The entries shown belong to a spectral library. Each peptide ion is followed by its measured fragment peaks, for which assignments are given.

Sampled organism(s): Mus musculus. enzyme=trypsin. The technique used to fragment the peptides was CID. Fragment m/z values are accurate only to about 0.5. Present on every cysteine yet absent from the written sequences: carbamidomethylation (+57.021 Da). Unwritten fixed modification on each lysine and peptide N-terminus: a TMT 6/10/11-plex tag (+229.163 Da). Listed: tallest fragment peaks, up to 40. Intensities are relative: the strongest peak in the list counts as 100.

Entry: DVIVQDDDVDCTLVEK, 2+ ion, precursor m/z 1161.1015
345.3 21 b1
376.3 21 y1
444.2 36 b2
505.4 35 y2
557.3 69 b3
604.3 21 y3
656.4 66 b4
717.4 13 y4
784.4 37 b5
818.3 13 y5
899.4 89 b6
978.4 100 y6
979.5 11 y6 M+1
1014.5 76 b7
1093.4 32 y7
1129.7 91
1138.6 11
1143.5 15
1151.9 31 p-18^2+
1152.5 32
1192.6 64 y8
1228.6 30 b9
1307.6 65 y9
1308.6 13 y9 M+1
1343.8 93 b10
1422.6 73 y10
1423.8 13 y10 M+1
1537.6 42 y11
1538.6 13 y11 M+1
1647.6 13 y12-18
1648.6 38
1665.6 42 y12
1666.6 13 y12 M+1
1717.7 24 b13
1764.7 79 y13
1765.7 15 y13 M+1
1816.6 39 b14
1877.7 25 y14
1945.7 33 b15
1976.7 24 y15
Chance of being right: 99%

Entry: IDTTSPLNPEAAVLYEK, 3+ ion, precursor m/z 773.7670
285.8 3
369.2 2
376.2 17 y1
468.3 3
505.3 24 y2
506.4 3 y2 M+1
539.2 2
570.4 6
571.3 3
624.9 4 y9^2+
650.3 4 y3-18
660.5 2 b4
668.2 49 y3
669.4 5 y3 M+1
684.8 14 b11^2+
686.9 3
711.8 4
720.4 81 b12^2+
733.2 4
737.2 8
738.8 100 y11^2+
739.9 3
747.3 8 b5
752.3 3
755.7 8
757.9 3
758.5 3
761.1 9 b13-18^2+
761.9 4
763.3 2 y4-18
764.5 3
781.3 25 y4
782.4 5 y4 M+1
826.5 94 b14^2+
829.3 7
874.9 3
880.3 4 y5
908.1 43 b15^2+
972.5 18 b16^2+
1071.4 12 b8
Chance of being right: 99%

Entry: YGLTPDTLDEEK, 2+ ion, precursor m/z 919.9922
365.3 5 a1
376.3 13 y1
393.3 12 b1
450.4 17 b2
505.3 12 y2
535.3 12 a3
563.4 36 b3
616.3 5 y3-18
620.3 15
634.4 61 y3
636.4 7 a4
664.3 63 b4
665.2 8 b4 M+1
749.3 10 y4
779.4 6
841.4 5
842.7 7
862.4 7 y5
876.4 64 b6
887.9 23
889.3 6
895.6 5
898.0 32
911.0 47 p-18^2+
963.6 69 y6
1078.5 5 y7
1090.6 6 b8
1175.7 100 y8
1205.7 58 b9
1206.7 8 b9 M+1
1276.8 30 y9
1334.9 13 b10
1446.8 21 y11
1463.6 12 b11
1609.8 9
1680.8 8
1681.7 17
1682.7 8
1683.8 10
1684.8 10
Chance of being right: 99%

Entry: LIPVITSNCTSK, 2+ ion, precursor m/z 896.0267
315.3 5 a1
343.4 19 b1
376.4 3 y1
428.4 5 a2
456.3 34 b2
564.2 4 y3
652.4 6 b4
668.3 3 y10^2+
724.8 7
765.6 9 b5
782.4 3
810.0 3
838.5 3 y5
846.0 4
853.5 7
854.7 6
860.8 82
862.5 4
866.6 6 b6
869.4 4
874.2 5
875.4 8
878.2 3
881.7 5
884.2 5
887.3 11 p-18^2+
925.4 6 y6
952.4 3
978.3 3
992.5 7
1026.5 13 y7
1028.0 6
1107.8 6
1108.5 5
1139.5 8 y8
1164.6 3
1335.9 100 y10
1448.7 10 y11
1632.8 3
1633.9 3
Chance of being right: 99%